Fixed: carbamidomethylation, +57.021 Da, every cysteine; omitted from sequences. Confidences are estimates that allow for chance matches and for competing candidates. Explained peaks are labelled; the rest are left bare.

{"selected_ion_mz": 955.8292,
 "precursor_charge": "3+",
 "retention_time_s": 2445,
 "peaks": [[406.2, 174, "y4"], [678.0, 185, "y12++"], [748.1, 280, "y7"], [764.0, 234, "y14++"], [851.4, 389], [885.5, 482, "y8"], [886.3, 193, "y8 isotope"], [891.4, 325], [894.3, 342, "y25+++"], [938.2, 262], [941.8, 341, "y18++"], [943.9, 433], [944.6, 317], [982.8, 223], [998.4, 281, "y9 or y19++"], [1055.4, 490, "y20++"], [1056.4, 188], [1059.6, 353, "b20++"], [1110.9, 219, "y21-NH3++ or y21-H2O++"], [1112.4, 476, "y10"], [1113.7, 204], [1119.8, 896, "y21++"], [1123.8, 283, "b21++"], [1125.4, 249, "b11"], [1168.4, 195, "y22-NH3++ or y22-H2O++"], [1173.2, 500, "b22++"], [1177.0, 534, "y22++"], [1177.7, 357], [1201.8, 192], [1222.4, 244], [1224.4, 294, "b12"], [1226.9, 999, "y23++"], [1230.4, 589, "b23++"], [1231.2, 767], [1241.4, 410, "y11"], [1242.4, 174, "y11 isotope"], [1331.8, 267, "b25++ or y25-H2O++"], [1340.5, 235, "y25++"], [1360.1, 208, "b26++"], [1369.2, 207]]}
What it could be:
- GQEVVDKNIAAVDATLENLHQVDTTGK (prob. 0.99)
PTMs: none
Chemical formula: C121H201N35O45
Calculated mass: 2864.4516 Da
Precursor error: +4.9 ppm
Intensity explained: 71%
Bond coverage: 18 of 26
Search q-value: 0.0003
Protein's organism: Akkermansia muciniphila

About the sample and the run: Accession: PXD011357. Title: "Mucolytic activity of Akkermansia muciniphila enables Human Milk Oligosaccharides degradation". Taxonomy: Akkermansia muciniphila ATCC BAA-835. Conditions of this sample: strain: Muc T (ATCC BAA-835); material: cells; genotype: wild type; medium: basal medium with 0.5% purified mucin; time: 15 h. Peptides were produced with trypsin as the protease. Mass spectrometer: LTQ Orbitrap. Fragmentation method: CID. Fragment m/z values are accurate only to about 0.5.